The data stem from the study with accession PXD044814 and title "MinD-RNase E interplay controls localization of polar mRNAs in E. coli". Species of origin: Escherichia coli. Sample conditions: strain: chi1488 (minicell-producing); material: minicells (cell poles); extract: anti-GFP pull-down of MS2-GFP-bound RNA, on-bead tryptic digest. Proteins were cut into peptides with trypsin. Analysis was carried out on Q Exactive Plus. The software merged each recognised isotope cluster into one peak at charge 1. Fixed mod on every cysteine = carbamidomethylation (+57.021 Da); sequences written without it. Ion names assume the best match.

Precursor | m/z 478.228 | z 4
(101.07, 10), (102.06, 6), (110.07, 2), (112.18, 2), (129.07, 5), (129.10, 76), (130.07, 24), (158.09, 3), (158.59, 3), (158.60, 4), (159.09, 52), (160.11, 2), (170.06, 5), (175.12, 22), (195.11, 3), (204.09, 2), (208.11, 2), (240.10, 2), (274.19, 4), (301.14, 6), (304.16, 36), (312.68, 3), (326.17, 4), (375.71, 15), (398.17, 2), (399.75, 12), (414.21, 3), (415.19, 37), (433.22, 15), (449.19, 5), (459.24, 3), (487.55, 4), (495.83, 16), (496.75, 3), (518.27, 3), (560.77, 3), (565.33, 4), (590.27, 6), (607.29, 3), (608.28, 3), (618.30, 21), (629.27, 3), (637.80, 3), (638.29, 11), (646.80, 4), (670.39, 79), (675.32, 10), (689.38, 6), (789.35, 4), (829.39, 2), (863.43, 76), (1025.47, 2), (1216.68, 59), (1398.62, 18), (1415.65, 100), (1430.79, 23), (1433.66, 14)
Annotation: 175.12 (y1 +R), 304.16 (y2 +E), 618.30 (y4 +WQ), 675.32 (y5 +G), 608.28 (b5), 646.80 (b11 2+), 158.09 (y1-NH3), 414.21 (y3-H2O), 415.19 (y3-NH3), 301.14 (y4-NH3 2+), 590.27 (b5-H2O), 637.80 (b11-H2O 2+), 638.29 (b11-NH3 2+), 102.06 (a1), 101.07 (imm Q), 110.07 (imm H), 159.09 (imm W)
Peptide call: ENNHLKEQQNGWQER, 90%
Elemental formula: C79H120N28O28; Calculated monoisotopic mass: 1908.8827 Da; From protein: Cell division protein ZapB (zapB, P0AF38); Organism: Escherichia coli; Precursor neutral mass: 1908.883 Da